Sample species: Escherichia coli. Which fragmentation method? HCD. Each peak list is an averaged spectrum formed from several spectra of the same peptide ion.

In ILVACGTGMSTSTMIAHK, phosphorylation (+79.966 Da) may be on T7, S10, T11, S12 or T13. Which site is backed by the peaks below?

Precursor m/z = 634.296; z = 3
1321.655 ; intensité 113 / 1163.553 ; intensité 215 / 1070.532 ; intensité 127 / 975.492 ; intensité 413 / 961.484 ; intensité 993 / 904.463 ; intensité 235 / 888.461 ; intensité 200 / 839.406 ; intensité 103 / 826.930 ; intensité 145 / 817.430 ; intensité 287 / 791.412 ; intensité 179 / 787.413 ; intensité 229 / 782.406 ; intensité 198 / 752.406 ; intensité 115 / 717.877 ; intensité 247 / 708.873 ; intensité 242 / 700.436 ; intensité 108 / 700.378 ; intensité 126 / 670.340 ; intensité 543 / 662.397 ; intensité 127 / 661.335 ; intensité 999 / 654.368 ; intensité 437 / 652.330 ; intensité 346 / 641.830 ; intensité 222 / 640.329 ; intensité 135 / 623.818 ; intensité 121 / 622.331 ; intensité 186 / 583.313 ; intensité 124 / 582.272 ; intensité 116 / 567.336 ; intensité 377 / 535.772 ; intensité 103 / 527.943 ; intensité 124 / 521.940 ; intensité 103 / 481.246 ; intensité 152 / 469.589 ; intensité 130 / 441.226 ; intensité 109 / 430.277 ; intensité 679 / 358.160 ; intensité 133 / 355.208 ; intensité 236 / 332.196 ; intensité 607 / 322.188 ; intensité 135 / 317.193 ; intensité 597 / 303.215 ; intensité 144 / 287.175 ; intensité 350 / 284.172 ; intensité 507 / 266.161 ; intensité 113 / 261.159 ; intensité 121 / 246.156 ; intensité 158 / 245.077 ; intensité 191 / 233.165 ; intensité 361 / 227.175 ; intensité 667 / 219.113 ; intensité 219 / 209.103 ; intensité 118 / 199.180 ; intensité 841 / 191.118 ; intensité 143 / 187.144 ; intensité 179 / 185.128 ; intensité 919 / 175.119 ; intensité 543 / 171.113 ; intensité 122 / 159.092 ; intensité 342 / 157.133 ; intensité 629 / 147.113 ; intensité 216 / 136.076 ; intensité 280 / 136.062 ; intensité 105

T7 is the modified position, so the peptide reads ILVACGT[Phospho]GMSTSTMIAHK. A fit to y9+ at 975.492 and y11+ at 1163.553 is obtained with T7 and not with S10. The signal assigned to y8+ at 888.461, y9+ at 975.492 and y11+ at 1163.553 is compatible with T7 and not with T11. Ion(s) y7+ at 787.413, y9+ at 975.492 and y11+ at 1163.553: match for T7, no match for S12.

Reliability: secure, 99%
Ion assignments:
y1+: 147.113
a2+: 199.180
b2+: 227.175
y2-H2O+: 266.161
y2+: 284.172
int(IAH): 322.188
y3+: 355.208
y6+: 700.378
y7+: 787.413
y8+: 888.461
y9+: 975.492
y11+: 1163.553